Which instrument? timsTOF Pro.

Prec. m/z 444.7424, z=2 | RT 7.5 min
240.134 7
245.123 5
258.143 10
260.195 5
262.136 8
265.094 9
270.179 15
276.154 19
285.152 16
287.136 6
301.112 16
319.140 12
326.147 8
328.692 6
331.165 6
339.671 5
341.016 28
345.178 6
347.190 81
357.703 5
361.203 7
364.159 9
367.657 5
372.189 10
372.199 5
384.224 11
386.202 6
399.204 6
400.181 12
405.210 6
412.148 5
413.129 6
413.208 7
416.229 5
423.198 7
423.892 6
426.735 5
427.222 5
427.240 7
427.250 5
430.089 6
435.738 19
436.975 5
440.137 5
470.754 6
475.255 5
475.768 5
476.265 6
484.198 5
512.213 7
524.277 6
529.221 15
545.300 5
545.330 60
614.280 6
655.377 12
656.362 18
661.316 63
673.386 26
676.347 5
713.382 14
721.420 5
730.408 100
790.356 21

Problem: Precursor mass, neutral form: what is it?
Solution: 887.470 Da, where the mass equals 2 times (m/z − 1.00728).

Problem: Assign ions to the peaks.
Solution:
  258.143 y2-H2O
  270.179 VVA internal
  276.154 y2
  287.136 TGQ internal
  326.147 b4-H2O
  347.190 y3
  384.224 GQVV internal
  386.202 TGQV internal
  416.229 y8++
  435.738 prec-H2O++
  524.277 b6-H2O
  545.330 y5
  655.377 y6-H2O
  656.362 y6-NH3
  673.386 y6
  713.382 y7-NH3
  730.408 y7

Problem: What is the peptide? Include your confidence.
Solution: {"GTGQVVAEK": "99%"}

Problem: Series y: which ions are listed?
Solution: y2, y3, y5, y6, y7 and y8.